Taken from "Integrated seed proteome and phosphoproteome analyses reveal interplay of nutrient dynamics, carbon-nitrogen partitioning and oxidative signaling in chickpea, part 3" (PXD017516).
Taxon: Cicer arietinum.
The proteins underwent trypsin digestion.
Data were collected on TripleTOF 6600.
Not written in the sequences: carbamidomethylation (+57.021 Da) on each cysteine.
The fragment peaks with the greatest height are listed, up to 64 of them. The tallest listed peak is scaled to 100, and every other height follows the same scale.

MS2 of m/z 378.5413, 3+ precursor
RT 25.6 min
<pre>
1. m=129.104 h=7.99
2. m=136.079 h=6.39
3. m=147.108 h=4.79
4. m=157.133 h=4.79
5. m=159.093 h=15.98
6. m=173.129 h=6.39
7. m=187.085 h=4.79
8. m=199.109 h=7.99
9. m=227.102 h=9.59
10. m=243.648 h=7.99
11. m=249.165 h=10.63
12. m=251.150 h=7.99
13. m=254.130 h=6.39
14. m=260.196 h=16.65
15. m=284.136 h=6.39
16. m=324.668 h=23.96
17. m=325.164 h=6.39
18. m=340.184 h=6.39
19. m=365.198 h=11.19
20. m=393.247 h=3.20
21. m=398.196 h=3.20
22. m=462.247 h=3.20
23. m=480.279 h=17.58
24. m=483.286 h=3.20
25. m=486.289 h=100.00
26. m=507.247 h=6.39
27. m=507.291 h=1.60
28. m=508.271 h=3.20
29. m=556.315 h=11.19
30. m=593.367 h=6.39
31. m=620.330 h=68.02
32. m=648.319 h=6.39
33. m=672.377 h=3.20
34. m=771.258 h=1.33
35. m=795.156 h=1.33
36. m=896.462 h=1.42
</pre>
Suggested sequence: LHNPWPELK, high, 98%
Mods: none; Elemental formula: C54H80N14O13; Mass error: -0.8 ppm; Intensity explained: 72%; Bonds covered: 5 of 8; Organism: Cicer arietinum; Precursor neutral mass: 1132.602 Da; Order not shown by the fragments: L1-H2, P6-E7, L8-K9
Marked peaks:
129.10: y1-H2O
159.09: W immonium
199.11: internal-PE-CO
227.10: internal-PE
243.65: y4^2+
251.15: b2
260.20: y2
324.67: b5^2+
340.18: internal-PEL
365.20: b3
462.25: b4
486.29: y4
620.33: a5
648.32: b5
672.38: y5